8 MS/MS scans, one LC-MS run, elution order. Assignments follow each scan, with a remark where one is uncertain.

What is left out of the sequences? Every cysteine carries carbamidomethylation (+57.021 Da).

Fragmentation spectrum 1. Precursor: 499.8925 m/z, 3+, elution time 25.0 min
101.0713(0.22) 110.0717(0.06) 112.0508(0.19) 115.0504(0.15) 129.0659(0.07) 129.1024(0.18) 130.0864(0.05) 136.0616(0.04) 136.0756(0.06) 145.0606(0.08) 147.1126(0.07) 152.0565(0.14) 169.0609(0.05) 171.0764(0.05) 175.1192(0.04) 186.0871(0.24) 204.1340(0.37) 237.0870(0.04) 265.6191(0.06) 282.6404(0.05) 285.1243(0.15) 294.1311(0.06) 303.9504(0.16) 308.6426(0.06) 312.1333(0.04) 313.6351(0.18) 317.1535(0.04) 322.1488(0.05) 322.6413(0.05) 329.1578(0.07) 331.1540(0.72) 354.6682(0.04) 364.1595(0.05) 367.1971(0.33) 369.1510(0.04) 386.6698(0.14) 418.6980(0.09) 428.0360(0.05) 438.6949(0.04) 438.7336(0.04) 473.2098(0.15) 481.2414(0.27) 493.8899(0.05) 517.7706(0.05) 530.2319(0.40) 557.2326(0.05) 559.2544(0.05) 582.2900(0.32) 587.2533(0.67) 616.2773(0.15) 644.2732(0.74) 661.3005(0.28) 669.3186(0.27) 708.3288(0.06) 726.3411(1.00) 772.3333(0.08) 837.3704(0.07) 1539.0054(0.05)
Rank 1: GN[Deamidated]RGSGGGQGSTNYGK
Confidence in the match: strong
Mass error: -3.2 ppm
Taxon: Mus musculus
Order not fixed by the main ion series: G1-R3, G4-S5
Assignments: 101.0713 imm(Q), 115.0504 internal-GG, 129.1024 y1-H2O, 130.0864 y1-NH3, 136.0756 imm(Y), 145.0606 a2, 147.1126 y1, 186.0871 internal-GQ, 204.1340 y2, 265.6191 b6(2+), 282.6404 y5-H2O(2+), 285.1243 b7-H2O(2+), 294.1311 b7(2+), 312.1333 b3-NH3, 313.6351 b8-H2O(2+), 322.6413 b8(2+), 329.1578 b3, 354.6682 y7-H2O(2+), 367.1971 y3, 369.1510 b4-NH3, 386.6698 b9(2+), 418.6980 y8-H2O(2+), 473.2098 b5, 481.2414 y4, 493.8899 precursor-H2O(3+), 530.2319 b6, 557.2326 b13-H2O(2+), 559.2544 a7, 582.2900 y5, 587.2533 b7, 616.2773 a8, 644.2732 b8, 669.3186 y6, 708.3288 y7-H2O, 726.3411 y7, 772.3333 b9, 837.3704 y8-NH3

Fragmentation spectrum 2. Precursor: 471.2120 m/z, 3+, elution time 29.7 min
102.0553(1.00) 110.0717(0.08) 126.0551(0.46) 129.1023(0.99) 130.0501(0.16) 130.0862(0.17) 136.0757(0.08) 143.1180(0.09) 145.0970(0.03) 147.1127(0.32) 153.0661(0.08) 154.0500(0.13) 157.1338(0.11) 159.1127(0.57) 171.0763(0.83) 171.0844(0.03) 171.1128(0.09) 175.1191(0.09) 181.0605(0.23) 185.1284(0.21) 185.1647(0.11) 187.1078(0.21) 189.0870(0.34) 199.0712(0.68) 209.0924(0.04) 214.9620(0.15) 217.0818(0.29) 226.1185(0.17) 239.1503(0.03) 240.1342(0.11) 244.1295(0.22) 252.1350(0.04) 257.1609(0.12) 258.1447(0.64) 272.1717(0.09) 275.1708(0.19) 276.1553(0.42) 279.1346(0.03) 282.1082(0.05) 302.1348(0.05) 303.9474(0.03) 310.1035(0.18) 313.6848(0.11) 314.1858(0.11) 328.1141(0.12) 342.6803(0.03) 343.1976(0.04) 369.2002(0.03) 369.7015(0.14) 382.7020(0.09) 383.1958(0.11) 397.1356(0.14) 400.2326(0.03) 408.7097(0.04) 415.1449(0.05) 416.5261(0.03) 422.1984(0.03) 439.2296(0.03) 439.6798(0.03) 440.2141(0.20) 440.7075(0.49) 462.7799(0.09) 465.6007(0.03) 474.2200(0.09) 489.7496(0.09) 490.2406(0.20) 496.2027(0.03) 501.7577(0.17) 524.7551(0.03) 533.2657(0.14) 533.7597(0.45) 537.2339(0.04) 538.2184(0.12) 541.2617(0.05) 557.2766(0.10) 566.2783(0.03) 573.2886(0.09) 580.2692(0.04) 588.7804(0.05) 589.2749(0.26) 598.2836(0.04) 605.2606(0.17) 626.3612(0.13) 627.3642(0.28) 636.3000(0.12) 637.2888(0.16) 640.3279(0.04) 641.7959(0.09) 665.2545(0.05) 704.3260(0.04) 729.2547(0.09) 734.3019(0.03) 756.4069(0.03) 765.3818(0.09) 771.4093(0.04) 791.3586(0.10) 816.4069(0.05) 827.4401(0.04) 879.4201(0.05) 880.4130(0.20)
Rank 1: ESESVDKVM[Oxidation]DQ[Deamidated]K
Confidence in the match: moderate
Assignments: 102.0553 a1, 129.1023 y1-H2O, 130.0862 y1-NH3, 147.1127 y1, 189.0870 a2, 199.0712 b2-H2O, 217.0818 b2, 258.1447 y2-H2O, 276.1553 y2, 302.1348 internal-SVD, 328.1141 b3-H2O, 343.1976 internal-VDK, 383.1958 y6(2+), 408.7097 y7-CH4SO(2+), 415.1449 b4-H2O, 440.7075 y7(2+), 474.2200 y4-CH4SO, 490.2406 y8(2+), 501.7577 y9-CH4SO(2+), 524.7551 y9-H2O(2+), 533.7597 y9(2+), 538.2184 y4, 566.2783 y10-CH4SO(2+), 573.2886 y5-CH4SO, 589.2749 y10-H2O(2+), 598.2836 y10(2+), 637.2888 y5, 641.7959 y11(2+), 765.3818 y6, 816.4069 y7-CH4SO, 880.4130 y7

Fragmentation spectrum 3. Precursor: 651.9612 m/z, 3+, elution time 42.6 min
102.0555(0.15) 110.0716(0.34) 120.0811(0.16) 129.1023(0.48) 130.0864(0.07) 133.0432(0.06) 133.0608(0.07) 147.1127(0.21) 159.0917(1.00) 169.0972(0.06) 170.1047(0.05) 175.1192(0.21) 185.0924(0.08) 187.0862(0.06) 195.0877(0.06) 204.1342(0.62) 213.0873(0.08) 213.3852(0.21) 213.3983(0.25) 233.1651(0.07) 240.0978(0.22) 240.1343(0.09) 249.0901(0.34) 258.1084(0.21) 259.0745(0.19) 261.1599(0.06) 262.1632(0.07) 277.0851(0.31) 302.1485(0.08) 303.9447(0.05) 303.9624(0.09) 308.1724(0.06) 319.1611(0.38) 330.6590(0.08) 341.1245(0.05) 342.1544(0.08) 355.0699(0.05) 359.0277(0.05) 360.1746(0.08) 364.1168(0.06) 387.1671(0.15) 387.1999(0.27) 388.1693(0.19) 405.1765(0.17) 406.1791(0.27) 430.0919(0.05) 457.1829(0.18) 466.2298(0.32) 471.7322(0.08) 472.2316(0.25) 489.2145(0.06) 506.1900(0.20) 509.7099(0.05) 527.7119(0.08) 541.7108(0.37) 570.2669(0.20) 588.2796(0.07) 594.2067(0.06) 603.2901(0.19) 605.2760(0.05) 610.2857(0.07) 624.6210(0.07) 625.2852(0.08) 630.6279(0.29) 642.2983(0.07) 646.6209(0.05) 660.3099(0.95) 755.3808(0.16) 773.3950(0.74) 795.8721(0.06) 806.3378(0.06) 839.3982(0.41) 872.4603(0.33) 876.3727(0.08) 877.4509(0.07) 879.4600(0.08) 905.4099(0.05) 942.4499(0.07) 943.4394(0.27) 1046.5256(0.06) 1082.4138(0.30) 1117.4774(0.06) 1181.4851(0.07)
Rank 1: M[Oxidation]ESTEKCEAVIGHFN[Deamidated]GK
Confidence in the match: very strong
Mass error: +0.5 ppm
Taxon: Mus musculus
Order not fixed by the main ion series: M1-E2, T4-E5, K6-E8
Assignments: 102.0555 imm(E), 110.0716 imm(H), 120.0811 imm(F), 129.1023 y1-H2O, 130.0864 y1-NH3, 133.0432 imm(C(cam)), 147.1127 y1, 195.0877 internal-GH, 204.1342 y2, 213.0873 b2-CH4SO, 249.0901 a2, 259.0745 b2-H2O, 277.0851 b2, 302.1485 y5(2+), 308.1724 internal-IGH, 319.1611 y3, 330.6590 y6(2+), 342.1544 internal-GHF, 364.1168 b3, 387.1999 y7(2+), 457.1829 internal-GHFN[Deamidated], 466.2298 y4, 489.2145 internal-KCEA, 506.1900 b8(2+), 541.7108 b9(2+), 594.2067 b5, 603.2901 y5, 630.6279 precursor-CH4SO(3+), 660.3099 y6, 773.3950 y7, 839.3982 y15(2+), 872.4603 y8, 1082.4138 b9, 1117.4774 b10-CH4SO, 1181.4851 b10

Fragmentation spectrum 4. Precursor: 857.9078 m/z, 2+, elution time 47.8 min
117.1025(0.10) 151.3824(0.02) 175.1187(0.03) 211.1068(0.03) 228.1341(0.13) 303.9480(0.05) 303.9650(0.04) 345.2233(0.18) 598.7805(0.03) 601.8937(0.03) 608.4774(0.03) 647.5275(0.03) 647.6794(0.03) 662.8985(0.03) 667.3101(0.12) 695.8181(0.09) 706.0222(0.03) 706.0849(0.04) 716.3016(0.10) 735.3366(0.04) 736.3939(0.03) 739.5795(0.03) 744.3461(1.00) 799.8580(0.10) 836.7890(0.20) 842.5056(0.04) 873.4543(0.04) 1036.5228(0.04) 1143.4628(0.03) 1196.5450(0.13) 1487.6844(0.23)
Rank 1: VQPGHCYHLYN[Deamidated]GLR
Confidence in the match: very strong
Mass error: -2.0 ppm
Taxon: Mus musculus
Order not fixed by the main ion series: V1-Q2, L9-N11, G12-L13
Assignments: 175.1187 y1, 211.1068 b2-NH3, 228.1341 b2, 345.2233 y3, 598.7805 y9(2+), 667.3101 y10(2+), 695.8181 y11(2+), 736.3939 y6, 744.3461 y12(2+), 799.8580 y13-NH3(2+), 873.4543 y7, 1036.5228 y8, 1196.5450 y9, 1487.6844 y12

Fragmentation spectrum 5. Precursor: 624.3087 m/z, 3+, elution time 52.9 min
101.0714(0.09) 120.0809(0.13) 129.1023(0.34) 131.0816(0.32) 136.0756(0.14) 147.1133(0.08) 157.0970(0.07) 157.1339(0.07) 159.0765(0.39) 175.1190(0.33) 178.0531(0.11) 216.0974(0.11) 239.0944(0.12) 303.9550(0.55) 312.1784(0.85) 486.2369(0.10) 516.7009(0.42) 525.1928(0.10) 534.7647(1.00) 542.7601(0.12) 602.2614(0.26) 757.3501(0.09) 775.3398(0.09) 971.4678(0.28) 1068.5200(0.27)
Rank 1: SASQGALTSPPVSFNN[Deamidated]HR
Confidence in the match: strong
Mass error: +3.9 ppm
Taxon: Mus musculus
Order not fixed by the main ion series: S1-A2, S3-S9, P11-N16
Assignments: 101.0714 imm(Q), 120.0809 imm(F), 131.0816 a2, 159.0765 b2, 175.1190 y1, 216.0974 internal-SQ, 312.1784 y2, 486.2369 y8(2+), 534.7647 y9(2+), 971.4678 y8, 1068.5200 y9

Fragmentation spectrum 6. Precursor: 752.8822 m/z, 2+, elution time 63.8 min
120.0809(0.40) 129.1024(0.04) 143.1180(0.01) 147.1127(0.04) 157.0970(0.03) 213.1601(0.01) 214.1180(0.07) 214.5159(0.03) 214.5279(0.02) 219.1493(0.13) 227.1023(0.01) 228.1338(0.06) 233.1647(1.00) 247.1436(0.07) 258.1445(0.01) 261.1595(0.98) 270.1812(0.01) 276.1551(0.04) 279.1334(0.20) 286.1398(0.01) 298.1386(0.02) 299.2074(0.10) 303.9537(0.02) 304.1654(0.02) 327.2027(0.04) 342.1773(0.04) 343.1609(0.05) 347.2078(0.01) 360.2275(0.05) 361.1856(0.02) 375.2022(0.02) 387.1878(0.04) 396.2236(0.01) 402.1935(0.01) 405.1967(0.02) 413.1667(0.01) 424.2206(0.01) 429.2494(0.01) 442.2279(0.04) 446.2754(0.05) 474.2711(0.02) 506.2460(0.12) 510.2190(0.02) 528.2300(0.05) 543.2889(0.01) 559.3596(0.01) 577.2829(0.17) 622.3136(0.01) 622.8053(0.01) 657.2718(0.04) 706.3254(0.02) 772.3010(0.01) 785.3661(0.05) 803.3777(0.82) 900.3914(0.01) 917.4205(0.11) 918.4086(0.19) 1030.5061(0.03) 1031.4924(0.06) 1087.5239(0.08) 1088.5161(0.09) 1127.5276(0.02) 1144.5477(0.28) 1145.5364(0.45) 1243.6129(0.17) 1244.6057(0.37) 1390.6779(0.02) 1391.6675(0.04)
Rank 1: IFVGGLN[Deamidated]PEATEEK
Confidence in the match: very strong
Mass error: +2.8 ppm
Taxon: Mus musculus
Order not fixed by the main ion series: none
Assignments: 120.0809 imm(F), 129.1024 y1-H2O, 147.1127 y1, 157.0970 internal-VG, 214.1180 internal-VGG, 219.1493 internal-FV-CO, 227.1023 internal-PE, 228.1338 internal-GGL, 233.1647 a2, 247.1436 internal-FV, 258.1445 y2-H2O, 261.1595 b2, 276.1551 y2, 286.1398 internal-GLN[Deamidated], 298.1386 internal-PEA, 304.1654 internal-FVG, 327.2027 internal-VGGL, 343.1609 internal-GGLN[Deamidated], 360.2275 b3, 361.1856 internal-FVGG, 387.1878 y3-H2O, 402.1935 y7(2+), 405.1967 y3, 413.1667 internal-N[Deamidated]PEA, 446.2754 a5, 474.2711 b5, 506.2460 y4, 528.2300 internal-PEATE, 577.2829 y5, 622.8053 y12(2+), 657.2718 internal-PEATEE, 706.3254 y6, 785.3661 y7-H2O, 803.3777 y7, 900.3914 y8-H2O, 918.4086 y8, 1031.4924 y9, 1088.5161 y10, 1127.5276 y11-H2O, 1145.5364 y11, 1244.6057 y12, 1391.6675 y13

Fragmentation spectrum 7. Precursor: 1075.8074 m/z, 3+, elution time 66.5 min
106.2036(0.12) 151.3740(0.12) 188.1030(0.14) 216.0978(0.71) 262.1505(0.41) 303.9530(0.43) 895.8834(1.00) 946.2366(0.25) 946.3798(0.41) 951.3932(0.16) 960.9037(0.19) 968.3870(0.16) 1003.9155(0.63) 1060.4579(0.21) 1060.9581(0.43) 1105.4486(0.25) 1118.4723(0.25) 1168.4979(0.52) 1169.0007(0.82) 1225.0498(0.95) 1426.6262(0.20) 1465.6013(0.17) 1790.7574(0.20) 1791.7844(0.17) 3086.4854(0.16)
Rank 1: NTASSESVLTDLSEPEVCSIHSESSGGSDSR picked at isotope +1
Confidence in the match: strong
Taxon: Mus musculus
Order not fixed by the main ion series: N1-T2, A3-V8, T10-D11, S13-E14, P15-V17, C18-I20, S22-D29, S30-R31
Assignments: 188.1030 a2, 216.0978 b2, 262.1505 y2, 895.8834 y17(2+), 951.3932 y18-H2O(2+), 968.3870 y10, 1003.9155 y19(2+), 1060.4579 y20(2+), 1060.9581 y20(2+) isotope, 1105.4486 y11, 1168.4979 y22(2+), 1169.0007 y22(2+) isotope, 1225.0498 y23(2+), 1465.6013 y14, 1790.7574 y17

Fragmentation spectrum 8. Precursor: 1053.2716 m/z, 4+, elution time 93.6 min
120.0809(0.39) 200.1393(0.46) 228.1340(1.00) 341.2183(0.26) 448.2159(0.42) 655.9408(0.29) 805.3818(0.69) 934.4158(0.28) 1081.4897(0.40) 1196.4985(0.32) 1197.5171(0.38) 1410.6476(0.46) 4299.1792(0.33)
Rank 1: NILPELQSHSTLAGDPGLSPFPSPNQVTLDFEGNSVSEGR picked at isotope +3
Confidence in the match: weak
Assignments: 120.0809 imm(F), 200.1393 a2, 228.1340 b2, 341.2183 b3, 448.2159 y4, 805.3818 y8, 934.4158 y9, 1081.4897 y10, 1410.6476 y13

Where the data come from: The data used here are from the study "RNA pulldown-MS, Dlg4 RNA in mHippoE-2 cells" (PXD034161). Sample origin: Mus musculus. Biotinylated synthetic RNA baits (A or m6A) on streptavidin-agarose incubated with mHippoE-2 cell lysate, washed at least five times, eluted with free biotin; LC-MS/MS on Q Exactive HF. Sample conditions: strain: mHippoE-2; material: hippocampal cell line lysate; extract: RNA pulldown, streptavidin-agarose, biotin elution. The proteins underwent trypsin digestion. Instrument used: Q Exactive HF.